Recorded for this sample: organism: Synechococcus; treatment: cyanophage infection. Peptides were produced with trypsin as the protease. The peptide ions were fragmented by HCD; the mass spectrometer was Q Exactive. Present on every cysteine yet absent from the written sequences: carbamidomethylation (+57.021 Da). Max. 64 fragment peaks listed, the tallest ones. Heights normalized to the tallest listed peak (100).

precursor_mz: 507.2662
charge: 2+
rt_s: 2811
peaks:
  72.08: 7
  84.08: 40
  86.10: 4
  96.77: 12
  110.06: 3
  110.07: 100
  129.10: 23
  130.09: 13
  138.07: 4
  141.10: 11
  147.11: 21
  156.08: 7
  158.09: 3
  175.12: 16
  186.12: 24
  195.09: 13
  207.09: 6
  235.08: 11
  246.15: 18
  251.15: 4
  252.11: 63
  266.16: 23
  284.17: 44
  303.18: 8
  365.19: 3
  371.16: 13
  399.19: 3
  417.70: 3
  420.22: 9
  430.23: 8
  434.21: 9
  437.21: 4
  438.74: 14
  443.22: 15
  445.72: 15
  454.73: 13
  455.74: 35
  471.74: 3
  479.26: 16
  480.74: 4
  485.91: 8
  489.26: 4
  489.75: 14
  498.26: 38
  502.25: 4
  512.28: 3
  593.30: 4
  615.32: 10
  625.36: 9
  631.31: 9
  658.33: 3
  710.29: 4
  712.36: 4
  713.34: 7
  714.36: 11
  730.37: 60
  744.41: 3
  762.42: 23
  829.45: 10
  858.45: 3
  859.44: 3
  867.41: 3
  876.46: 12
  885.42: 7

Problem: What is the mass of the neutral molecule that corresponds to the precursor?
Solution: Using (m/z − 1.00728) × 2, the mass is 1012.518 Da.

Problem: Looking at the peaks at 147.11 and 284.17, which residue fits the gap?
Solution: It works out to 137.06, which fits histidine (H) (residue mass 137.06).

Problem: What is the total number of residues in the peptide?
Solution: Number of residues: 8.

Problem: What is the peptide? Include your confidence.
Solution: HNHLLDHK
Conf.: 99%
Next best: none found

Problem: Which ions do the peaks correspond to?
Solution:
| m/z | ion |
|---|---|
| 84.08 | K-17 immonium |
| 86.10 | L/I immonium |
| 110.07 | H immonium |
| 129.10 | y1-18 |
| 130.09 | y1-17 |
| 147.11 | y1 |
| 235.08 | b2-17 |
| 251.15 | int. HL |
| 252.11 | b2 |
| 266.16 | y2-18 |
| 284.17 | y2 |
| 371.16 | b3-18 |
| 399.19 | y3 |
| 430.23 | y7-17^2 |
| 434.21 | b7^2 |
| 438.74 | y7^2 |
| 479.26 | int. HLLD |
| 498.26 | precursor-18^2 |
| 502.25 | b4 |
| 512.28 | y4 |
| 625.36 | y5 |
| 713.34 | b6-17 |
| 744.41 | y6-18 |
| 762.42 | y6 |
| 858.45 | y7-18 |
| 859.44 | y7-17 |
| 867.41 | b7 |
| 876.46 | y7 |

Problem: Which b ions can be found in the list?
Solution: b2, b4 and b7.

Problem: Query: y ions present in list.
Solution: y1, y2, y3, y4, y5, y6 and y7.